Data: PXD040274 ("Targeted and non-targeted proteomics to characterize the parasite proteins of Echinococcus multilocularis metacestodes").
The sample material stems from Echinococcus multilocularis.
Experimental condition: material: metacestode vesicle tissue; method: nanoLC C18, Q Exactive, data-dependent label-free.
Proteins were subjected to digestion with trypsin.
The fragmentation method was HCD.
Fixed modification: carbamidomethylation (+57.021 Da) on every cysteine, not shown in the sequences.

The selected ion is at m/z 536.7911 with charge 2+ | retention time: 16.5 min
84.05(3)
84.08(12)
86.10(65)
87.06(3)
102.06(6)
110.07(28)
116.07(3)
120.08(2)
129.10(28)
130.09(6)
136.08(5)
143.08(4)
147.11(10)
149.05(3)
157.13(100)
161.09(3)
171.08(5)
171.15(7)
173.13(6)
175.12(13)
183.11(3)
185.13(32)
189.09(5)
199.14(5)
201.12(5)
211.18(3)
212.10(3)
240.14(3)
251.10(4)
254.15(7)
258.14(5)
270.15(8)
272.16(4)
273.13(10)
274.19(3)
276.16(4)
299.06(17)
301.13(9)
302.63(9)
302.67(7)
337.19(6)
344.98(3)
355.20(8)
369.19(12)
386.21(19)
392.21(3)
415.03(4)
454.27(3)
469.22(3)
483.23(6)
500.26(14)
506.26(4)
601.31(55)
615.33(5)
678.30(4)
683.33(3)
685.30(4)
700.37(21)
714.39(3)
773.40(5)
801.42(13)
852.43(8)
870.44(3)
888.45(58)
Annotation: 86.10 imm L/I, 87.06 imm N, 157.13 a2, 161.09 internal ST-CO, 171.08 internal ST-H2O, 173.13 internal IS-CO, 175.12 y1, 183.11 internal IS-H2O, 185.13 b2, 189.09 internal ST, 201.12 internal IS, 212.10 internal NP, 254.15 b3-H2O, 272.16 b3, 355.20 b4-H2O, 369.19 y3-NH3, 386.21 y3, 392.21 y7-H2O^2+, 454.27 b5-H2O, 483.23 y4-NH3, 500.26 y4, 601.31 y5, 700.37 y6, 801.42 y7, 870.44 y8-H2O, 888.45 y8
Best match: AISTVTNPNR (prob. 99%)
Monoisotopic mass: 1071.5673 Da | Precursor error: +0.3 ppm | Matched intensity: 65% | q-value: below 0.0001 | Protein: ADP dependent glucokinase (EmuJ_000539900, A0A068Y725) | Residues: 140-149 | Protein's organism: Echinococcus multilocularis | Precursor neutral mass: 1071.568 Da